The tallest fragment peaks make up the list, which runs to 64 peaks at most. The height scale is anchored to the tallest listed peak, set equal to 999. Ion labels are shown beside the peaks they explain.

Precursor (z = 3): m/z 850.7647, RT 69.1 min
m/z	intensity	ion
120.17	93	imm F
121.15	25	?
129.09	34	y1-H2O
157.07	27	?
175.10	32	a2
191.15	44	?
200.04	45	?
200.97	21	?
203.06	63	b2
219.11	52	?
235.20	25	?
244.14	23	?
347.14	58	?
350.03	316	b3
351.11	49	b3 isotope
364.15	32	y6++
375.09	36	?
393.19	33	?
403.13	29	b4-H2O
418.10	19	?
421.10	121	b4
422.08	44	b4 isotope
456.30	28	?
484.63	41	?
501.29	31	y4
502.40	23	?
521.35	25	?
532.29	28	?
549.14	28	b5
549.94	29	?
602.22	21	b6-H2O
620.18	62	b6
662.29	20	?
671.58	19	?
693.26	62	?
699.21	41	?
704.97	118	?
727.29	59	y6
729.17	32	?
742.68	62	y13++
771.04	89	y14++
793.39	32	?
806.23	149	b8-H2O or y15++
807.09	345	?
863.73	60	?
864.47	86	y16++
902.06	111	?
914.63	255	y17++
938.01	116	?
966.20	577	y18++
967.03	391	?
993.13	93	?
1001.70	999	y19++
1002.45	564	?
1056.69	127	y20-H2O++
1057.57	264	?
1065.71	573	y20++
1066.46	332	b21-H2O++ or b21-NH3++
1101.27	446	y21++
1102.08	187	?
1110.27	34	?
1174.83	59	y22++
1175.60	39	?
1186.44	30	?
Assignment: SDFAQACTDAGVRFIGPSPEVVRK
Confidence in the match: very strong, 99%
Mods: none
Chemical formula: C111H176N32O35S
Calculated mass: 2549.2697 Da
Share of listed intensity explained: 60%
Bond coverage: 11 of 23
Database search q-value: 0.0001
Precursor neutral mass: 2549.272 Da
Order taken from the database: S1-D2, D9-A10, V12-S18, P19-E20, V21-K24

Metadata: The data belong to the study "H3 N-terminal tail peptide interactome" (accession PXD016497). Sample source (organism): Xenopus laevis. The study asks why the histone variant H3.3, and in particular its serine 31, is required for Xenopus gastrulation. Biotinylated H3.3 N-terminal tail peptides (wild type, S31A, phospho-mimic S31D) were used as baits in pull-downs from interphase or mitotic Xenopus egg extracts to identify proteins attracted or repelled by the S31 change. Recorded for this sample: material: egg extract; extract: biotinylated H3.3 N-terminal tail peptide pull-down, streptavidin beads. Enzymatic digestion was performed using trypsin. Instrument: Orbitrap Fusion (fragmentation by HCD). MS2 resolution: low (0.5 m/z tolerance).